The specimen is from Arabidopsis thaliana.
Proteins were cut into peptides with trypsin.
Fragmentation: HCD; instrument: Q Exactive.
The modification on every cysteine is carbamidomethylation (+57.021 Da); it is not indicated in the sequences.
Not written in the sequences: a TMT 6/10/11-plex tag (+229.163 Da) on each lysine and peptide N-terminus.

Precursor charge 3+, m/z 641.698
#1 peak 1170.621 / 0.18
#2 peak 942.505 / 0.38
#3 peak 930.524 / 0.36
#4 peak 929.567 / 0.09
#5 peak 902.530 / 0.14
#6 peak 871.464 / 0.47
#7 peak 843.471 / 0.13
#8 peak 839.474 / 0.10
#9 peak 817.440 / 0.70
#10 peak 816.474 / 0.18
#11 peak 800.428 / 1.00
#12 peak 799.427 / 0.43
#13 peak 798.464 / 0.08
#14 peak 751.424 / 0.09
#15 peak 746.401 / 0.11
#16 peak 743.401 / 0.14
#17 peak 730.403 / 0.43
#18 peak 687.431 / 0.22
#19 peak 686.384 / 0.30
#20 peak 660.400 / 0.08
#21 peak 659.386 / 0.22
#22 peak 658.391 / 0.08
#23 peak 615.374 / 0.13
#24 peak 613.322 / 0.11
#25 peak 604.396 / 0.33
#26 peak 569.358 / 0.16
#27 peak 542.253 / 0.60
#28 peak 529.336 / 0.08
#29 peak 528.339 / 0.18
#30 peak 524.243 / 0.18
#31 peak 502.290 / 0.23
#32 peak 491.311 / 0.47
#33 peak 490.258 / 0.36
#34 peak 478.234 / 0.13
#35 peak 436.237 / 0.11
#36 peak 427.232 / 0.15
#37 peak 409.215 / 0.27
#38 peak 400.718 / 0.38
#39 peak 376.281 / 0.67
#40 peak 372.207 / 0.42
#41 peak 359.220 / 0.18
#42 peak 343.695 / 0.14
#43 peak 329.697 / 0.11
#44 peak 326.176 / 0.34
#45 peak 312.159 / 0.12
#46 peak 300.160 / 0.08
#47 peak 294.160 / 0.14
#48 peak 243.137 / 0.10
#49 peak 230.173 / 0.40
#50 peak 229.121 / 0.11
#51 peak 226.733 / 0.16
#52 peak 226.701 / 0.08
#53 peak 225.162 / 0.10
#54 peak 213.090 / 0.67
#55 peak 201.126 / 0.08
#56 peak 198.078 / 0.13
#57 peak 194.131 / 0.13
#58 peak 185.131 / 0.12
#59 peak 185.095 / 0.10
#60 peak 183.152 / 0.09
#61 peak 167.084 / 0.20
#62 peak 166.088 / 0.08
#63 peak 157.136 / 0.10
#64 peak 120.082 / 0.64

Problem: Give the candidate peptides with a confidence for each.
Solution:
1. GTNLDSILEM(+15.99)LDK: high

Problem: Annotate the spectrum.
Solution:
m/z 230.173: cleaved tag
m/z 376.281: y(1)
m/z 491.311: y(2)
m/z 502.290: b(3)
m/z 604.396: y(3)
m/z 615.374: b(4)
m/z 687.431: y(4)-CH4SO
m/z 730.403: b(5)
m/z 751.424: y(4)
m/z 799.427: b(6)-H2O
m/z 816.474: y(5)-CH4SO
m/z 817.440: b(6)
m/z 902.530: a(7)
m/z 929.567: y(6)-CH4SO
m/z 930.524: b(7)

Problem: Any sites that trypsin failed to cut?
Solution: Missed sites: 0.

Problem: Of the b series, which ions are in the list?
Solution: b3, b4, b5, b6 and b7.

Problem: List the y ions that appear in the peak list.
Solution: y1, y2, y3 and y4.

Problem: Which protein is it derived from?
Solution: Tryptophan synthase alpha chain, chloroplastic (TSA1, Q42529), residues 122 to 134; number of other genes with the same peptide: 2.